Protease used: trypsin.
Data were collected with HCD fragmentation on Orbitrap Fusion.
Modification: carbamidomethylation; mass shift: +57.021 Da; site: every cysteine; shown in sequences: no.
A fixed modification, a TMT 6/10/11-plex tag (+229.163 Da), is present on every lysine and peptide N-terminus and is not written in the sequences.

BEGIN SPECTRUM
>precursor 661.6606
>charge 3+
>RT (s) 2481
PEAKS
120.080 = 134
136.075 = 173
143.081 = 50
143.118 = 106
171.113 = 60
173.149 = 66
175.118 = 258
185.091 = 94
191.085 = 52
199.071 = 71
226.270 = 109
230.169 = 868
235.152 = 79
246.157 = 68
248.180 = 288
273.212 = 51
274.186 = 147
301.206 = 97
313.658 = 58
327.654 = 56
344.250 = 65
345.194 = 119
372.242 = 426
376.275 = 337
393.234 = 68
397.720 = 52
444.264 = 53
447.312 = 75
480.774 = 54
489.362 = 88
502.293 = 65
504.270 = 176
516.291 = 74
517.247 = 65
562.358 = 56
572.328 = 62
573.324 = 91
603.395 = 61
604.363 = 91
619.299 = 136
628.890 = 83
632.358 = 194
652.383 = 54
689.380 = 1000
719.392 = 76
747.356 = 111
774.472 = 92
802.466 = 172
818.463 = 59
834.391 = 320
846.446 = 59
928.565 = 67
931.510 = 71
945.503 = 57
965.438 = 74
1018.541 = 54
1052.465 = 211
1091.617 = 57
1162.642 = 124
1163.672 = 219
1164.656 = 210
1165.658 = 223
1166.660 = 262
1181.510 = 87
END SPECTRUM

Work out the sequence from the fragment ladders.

The neutral mass is 1981.960 Da for the 3+ precursor at m/z 661.6606.

Starting from water plus a proton (19.018), the y series reads from the C-terminus:
y1 175.118: +156.100 = R
y2 274.186: +99.068 = V
y4 504.270: +230.084 = a mass that would fit E + T
y5 619.299: +115.029 = D
y6 747.356: +128.057 = Q
y7 834.391: +87.035 = S
y8 965.438: +131.047 = M
y9 1052.465: +87.027 = S
y10 1181.510: +129.045 = E
Delta (MH+ - last y): 801.46 = a gap (residues unknown)

b ions, from the N-terminus, starting at a proton (1.007):
b1 301.206: +300.199 = A with the terminal +229.16
b2 372.242: +71.036 = A
b4 632.358: +260.116 = a mass that would fit L/I + M(+15.99), or P + Y
b5 689.380: +57.022 = G
b6 802.466: +113.086 = L/I
b7 931.510: +129.044 = E
b8 1018.541: +87.031 = S

What the steps support is AA[260.116]GLESMSQD[230.084]VR; they leave the rest open. L = Leu or Ile.

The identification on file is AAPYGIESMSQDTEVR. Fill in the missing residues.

Gap 260.116 -> PY (260.116)
Gap 230.084 -> TE (230.090)
Peptide mass: 1981.962 Da (calculated).

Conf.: very high
Matched peaks:
136.075  imm Y
143.118  int GI-28
171.113  int GI
175.118  y1
230.169  whole tag
273.212  a1
274.186  y2
301.206  b1
344.250  a2
372.242  b2
504.270  y4
604.363  a4
619.299  y5
632.358  b4
689.380  b5
747.356  y6
774.472  a6
802.466  b6
834.391  y7
931.510  b7
965.438  y8
1018.541  b8
1052.465  y9
1181.510  y10